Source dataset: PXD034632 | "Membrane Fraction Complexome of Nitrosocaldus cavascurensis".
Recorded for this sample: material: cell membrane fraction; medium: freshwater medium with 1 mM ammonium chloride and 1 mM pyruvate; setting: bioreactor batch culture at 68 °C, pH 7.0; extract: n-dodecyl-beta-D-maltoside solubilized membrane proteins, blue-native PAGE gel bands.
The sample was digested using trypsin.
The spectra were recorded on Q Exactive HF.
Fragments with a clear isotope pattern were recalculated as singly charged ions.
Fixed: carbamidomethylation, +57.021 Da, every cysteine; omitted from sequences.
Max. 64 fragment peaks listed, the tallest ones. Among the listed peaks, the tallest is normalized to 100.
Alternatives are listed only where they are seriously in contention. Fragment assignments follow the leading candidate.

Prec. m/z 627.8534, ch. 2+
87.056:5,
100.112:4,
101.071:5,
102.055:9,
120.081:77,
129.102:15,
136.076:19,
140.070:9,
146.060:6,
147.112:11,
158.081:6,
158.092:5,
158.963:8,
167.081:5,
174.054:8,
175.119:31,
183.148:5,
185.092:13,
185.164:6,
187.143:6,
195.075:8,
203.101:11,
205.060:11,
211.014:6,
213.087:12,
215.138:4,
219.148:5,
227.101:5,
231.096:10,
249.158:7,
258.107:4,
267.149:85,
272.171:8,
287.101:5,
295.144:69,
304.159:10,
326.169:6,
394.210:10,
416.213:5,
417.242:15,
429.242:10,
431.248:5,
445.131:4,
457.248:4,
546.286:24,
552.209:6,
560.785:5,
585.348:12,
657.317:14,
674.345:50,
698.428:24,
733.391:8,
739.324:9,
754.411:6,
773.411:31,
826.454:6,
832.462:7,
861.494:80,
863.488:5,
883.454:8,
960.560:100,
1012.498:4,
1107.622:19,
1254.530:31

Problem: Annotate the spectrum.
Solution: 147.11 (y1); 429.24 (y4); 585.35 (y5); 698.43 (y6); 861.49 (y7); 431.25 (y7^2+); 960.56 (y8); 1107.62 (y9); 295.14 (b2); 394.21 (b3); 826.45 (b6); 129.10 (y1-18); 546.29 (b9-17^2+); 267.15 (a2); 101.07 (Imm-Q); 120.08 (Imm-F); 136.08 (Imm-Y)

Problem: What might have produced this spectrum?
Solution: FFVYIRPGQK - 99%

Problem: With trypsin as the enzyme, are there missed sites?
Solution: Count: 0.

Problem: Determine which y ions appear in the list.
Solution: y1, y4, y5, y6, y7, y8 and y9.

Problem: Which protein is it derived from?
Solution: Exosortase/archaeosortase family protein (NCAV_0569, A0A2K5AQ47), residues 499 to 508.